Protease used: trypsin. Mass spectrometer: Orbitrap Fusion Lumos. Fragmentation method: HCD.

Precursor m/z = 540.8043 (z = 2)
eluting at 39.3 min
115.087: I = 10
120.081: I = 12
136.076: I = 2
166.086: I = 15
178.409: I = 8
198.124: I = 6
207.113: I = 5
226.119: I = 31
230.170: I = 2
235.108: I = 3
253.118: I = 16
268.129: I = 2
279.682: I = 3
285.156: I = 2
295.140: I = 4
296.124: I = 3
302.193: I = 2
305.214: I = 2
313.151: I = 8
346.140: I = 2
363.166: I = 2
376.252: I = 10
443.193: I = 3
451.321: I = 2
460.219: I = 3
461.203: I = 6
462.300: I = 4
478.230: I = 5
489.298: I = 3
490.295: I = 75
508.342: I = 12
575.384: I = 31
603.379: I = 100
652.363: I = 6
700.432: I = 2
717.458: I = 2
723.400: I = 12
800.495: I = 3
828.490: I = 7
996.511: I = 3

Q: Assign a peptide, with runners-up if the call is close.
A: [+304.2071]-ANLPQSF - 99%

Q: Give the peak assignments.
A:
603.379  b3
490.295  b2
575.384  a3
226.119  internal PQ
253.118  y2
166.086  y1
120.081  immonium F
376.252  b1
313.151  internal PQS
828.490  b5
461.203  y4-NH3
198.124  internal PQ-CO
478.230  y4
462.300  a2
295.140  internal PQS-H2O
800.495  a5
460.219  y4-H2O
235.108  y2-H2O
363.166  y3-H2O
305.214  intact tag
700.432  b4

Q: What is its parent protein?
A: Filamin-A (FLNA, P21333), residues 1465 to 1471.